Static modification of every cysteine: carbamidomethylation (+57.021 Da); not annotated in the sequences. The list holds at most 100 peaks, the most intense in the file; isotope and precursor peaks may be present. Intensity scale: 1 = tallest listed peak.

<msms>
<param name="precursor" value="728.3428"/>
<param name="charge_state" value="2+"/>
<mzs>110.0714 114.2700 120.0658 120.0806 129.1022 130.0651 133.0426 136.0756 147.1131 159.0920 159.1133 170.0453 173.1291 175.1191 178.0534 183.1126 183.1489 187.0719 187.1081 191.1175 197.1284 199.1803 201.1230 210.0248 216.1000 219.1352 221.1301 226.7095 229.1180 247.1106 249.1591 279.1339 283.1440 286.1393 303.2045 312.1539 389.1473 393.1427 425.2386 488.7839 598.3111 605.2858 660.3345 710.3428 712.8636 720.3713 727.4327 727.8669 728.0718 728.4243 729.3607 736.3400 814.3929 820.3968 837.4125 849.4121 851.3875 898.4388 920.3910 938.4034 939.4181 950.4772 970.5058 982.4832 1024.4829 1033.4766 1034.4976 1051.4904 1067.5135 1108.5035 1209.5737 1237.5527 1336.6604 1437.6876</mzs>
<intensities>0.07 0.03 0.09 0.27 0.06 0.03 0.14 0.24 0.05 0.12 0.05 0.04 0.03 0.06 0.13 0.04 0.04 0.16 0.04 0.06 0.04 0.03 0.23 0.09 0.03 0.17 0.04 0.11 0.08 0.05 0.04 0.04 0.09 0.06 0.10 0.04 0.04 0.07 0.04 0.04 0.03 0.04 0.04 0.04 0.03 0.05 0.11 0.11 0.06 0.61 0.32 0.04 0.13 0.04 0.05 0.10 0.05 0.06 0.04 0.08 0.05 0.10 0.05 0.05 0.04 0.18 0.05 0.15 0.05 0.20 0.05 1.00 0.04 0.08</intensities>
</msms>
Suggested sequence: DLCPHLDSIGEVT
How sure: very strong
Alternative assignments: none
Theoretical neutral mass: 1454.6711 Da
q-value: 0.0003
Organism: Homo sapiens
Observed mass: 1454.671 Da
Peak identities: y1 120.0658, y2 219.1352, b2 229.1180, b3 389.1473, b6 736.3400, b7 851.3875, b8 938.4034, b9 1051.4904, b10 1108.5035, b11 1237.5527, y11-H2O 1209.5737, y11-H2O++ 605.2858, b8-H2O 920.3910, b9-H2O 1033.4766, a2 201.1230, internal GE 187.0719, internal GEV 286.1393, imm(H) 110.0714, imm(C(cam)) 133.0426

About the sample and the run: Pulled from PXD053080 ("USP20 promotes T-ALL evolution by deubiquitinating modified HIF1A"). The sample derives from Homo sapiens. The sample: material: cell lysate immunoprecipitate; genotype: USP20-Flag overexpression; treatment: anti-Flag (USP20-Flag) pull-down. Proteins were subjected to digestion with trypsin. Source instrument: Orbitrap Exploris 480. Fragment m/z values are singly charged equivalents where a charge could be assigned, and as recorded otherwise.